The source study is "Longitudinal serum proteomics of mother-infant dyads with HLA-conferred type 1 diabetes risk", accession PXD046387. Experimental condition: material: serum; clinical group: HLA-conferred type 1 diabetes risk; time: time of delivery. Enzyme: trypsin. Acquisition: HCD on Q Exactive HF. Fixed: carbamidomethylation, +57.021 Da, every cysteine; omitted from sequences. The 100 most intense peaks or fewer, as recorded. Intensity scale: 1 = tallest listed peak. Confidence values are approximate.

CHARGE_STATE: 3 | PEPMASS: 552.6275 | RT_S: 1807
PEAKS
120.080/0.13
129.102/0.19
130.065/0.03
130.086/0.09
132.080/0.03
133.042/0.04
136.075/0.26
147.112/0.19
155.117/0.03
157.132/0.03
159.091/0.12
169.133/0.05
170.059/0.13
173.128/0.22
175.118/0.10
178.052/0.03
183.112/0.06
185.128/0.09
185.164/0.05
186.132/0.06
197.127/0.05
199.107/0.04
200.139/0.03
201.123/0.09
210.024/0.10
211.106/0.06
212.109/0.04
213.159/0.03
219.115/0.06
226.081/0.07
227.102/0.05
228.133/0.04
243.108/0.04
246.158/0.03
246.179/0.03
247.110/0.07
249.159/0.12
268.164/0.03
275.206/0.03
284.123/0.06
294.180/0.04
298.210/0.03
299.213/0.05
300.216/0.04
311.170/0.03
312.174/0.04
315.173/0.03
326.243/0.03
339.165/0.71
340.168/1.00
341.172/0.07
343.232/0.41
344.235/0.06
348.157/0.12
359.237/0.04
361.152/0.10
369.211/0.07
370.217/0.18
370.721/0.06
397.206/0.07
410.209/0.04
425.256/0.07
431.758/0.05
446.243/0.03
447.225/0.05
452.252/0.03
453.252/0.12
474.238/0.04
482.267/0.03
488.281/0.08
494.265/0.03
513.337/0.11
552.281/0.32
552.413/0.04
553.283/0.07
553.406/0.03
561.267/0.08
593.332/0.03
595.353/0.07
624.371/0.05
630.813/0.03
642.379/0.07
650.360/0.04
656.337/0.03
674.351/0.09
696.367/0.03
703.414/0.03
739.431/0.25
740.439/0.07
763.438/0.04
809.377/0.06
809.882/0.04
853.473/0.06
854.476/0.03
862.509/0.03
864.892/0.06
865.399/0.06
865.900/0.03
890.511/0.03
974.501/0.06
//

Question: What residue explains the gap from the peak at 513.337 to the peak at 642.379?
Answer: The interval measures 129.042 and matches glutamate (E), residue mass 129.043.

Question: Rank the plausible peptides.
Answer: TVM(+15.99)VNIENPEGIPVK
P(correct): 0.99
Lower-ranked matches: none found

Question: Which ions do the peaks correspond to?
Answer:
mz,ion
129.102,y1-H2O
130.086,y1-NH3
147.112,y1
173.128,a2
183.112,b2-H2O
201.123,b2
246.179,y2
268.164,internal GIP
284.123,internal PEG
343.232,y3
344.235,y3 iso1
348.157,b3
361.152,internal M(+15.99)VN
370.217,y7^2
370.721,y7^2 iso1
397.206,internal PEGI
447.225,b4
474.238,internal M(+15.99)VNI
513.337,y5
561.267,b5
624.371,y6-H2O
642.379,y6
656.337,b6-H2O
674.351,b6
739.431,y7
740.439,y7 iso1
853.473,y8
854.476,y8 iso1